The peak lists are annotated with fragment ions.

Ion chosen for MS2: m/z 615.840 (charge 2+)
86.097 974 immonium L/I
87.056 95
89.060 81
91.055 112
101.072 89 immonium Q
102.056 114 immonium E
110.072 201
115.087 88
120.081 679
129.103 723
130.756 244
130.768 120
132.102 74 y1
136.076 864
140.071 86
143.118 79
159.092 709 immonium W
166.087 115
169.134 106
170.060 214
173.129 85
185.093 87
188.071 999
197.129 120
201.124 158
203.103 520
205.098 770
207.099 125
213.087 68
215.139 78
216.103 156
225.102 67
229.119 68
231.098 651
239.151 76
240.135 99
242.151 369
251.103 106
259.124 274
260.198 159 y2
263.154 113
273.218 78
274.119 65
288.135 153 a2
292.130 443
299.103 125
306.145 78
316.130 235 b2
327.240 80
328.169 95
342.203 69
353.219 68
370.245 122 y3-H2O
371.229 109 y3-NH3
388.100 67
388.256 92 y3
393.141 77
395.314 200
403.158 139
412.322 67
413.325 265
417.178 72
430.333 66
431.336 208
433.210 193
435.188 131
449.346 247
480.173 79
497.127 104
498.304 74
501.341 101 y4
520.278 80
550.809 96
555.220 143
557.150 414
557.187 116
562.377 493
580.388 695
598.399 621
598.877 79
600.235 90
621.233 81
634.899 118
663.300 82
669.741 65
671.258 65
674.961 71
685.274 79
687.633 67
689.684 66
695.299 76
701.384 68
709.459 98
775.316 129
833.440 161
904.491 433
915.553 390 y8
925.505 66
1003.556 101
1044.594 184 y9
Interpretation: WEAETIIQKI (secure)
Monoisotopic mass: 1229.6656 Da
Share of listed intensity explained: 17%
Bond coverage: 6 of 9

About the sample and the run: The sample under study is from Homo sapiens. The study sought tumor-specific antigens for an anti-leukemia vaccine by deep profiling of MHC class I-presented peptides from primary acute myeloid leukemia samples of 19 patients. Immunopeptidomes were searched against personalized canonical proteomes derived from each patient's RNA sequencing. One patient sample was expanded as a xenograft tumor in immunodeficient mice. Sample details: material: xenograft tumor from NSG mouse; clinical group: acute myeloid leukemia; extract: MHC class I peptides. Protease: none. Acquisition was done on Q Exactive HF.